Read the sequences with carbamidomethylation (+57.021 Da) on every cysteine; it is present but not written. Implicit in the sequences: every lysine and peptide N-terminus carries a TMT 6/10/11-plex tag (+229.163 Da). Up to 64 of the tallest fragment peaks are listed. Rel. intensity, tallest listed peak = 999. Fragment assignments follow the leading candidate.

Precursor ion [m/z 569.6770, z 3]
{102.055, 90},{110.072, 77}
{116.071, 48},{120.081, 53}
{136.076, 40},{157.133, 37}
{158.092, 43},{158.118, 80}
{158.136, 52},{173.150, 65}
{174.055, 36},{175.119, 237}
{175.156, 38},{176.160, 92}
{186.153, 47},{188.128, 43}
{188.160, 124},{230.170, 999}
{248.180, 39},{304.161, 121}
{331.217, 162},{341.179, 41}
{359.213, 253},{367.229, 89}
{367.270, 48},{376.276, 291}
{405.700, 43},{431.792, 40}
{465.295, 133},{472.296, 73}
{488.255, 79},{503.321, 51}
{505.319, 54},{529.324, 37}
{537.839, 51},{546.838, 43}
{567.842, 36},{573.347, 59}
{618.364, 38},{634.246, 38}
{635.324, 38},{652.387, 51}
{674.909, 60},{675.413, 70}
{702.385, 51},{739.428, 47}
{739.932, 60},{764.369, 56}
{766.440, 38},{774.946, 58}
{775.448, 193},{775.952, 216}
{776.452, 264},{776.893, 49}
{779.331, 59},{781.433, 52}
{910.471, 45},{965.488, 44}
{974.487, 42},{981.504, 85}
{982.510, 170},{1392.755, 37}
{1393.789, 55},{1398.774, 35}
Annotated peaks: {"y1 +K": 376.276, "y2^2+ +K": 367.270, "y3^2+ +E": 431.792, "y4^2+ +E(me)": 503.321, "y5^2+ +E": 567.842, "y6^2+ +T": 618.364, "y7^2+ +L": 674.909, "b1 +E": 359.213, "b2 +L": 472.296, "b3 +T": 573.347, "b4 +E": 702.385, "b6 +E(me)E": 974.487, "a1": 331.217, "immonium E": 102.055, "tag ion": 230.170, "y7^2+ M+1": 675.413}
Best match: ELTEE(me)EKK (confidence 0.85) or ELTEEE(me)KK (confidence 0.05)
Chemical formula: C67[13C]12H134N13[15N]3O24
Bonds covered: 7 of 7
Taxon: Mus musculus
Stretches of unproven order: none

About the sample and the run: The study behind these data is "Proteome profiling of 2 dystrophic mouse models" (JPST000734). The origin of the sample is Mus musculus. Sample conditions: strain: C57BL/6 background; material: tibialis anterior muscle; health: mixed: healthy and Duchenne muscular dystrophy models; multiplexed genotypes: wild type, mdx, mdx52 (3 mice each); fraction: IEF fraction 67. Proteins were cut into peptides with trypsin. How were the spectra acquired? On Q Exactive, using HCD.